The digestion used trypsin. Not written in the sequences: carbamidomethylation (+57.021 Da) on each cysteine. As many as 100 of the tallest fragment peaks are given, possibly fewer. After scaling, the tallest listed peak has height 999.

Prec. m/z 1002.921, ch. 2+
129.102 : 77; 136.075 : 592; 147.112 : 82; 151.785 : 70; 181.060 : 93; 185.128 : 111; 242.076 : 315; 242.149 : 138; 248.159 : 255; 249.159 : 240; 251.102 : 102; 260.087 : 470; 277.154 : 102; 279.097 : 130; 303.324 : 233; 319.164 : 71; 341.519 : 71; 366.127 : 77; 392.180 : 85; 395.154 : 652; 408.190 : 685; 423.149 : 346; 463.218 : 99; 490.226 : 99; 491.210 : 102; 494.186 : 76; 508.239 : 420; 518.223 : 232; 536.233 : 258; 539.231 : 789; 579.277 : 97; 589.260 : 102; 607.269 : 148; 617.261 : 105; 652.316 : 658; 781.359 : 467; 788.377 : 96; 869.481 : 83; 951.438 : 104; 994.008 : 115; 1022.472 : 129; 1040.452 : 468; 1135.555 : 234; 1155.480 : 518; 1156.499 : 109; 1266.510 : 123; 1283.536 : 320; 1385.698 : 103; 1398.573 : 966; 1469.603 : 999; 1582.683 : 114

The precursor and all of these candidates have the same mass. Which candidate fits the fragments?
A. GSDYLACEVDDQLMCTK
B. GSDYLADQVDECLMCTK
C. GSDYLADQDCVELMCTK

(C)

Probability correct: 99%
Ion assignments: 1469.60 y12 | 1398.57 y11 | 539.23 y4 | 408.19 y3 | 652.32 y5 | 395.15 a4 | 136.08 imm(Y) | 1155.48 y9 | 260.09 b3 | 1040.45 y8 | 781.36 y6 | 508.24 a5 | 423.15 b4 | 1283.54 y10 | 242.08 b3-H2O | 536.23 b5 | 248.16 y2 | 249.16 internal YL-CO | 518.22 b5-H2O | 607.27 b6 | 279.10 internal DY | 1266.51 y10-NH3 | 1582.68 y13 | 185.13 internal LA | 589.26 b6-H2O | 277.15 internal YL | 251.10 internal DY-CO | 463.22 internal DYLA | 579.28 a6 | 392.18 internal DYL | 147.11 y1 | 366.13 internal SDY | 129.10 y1-H2O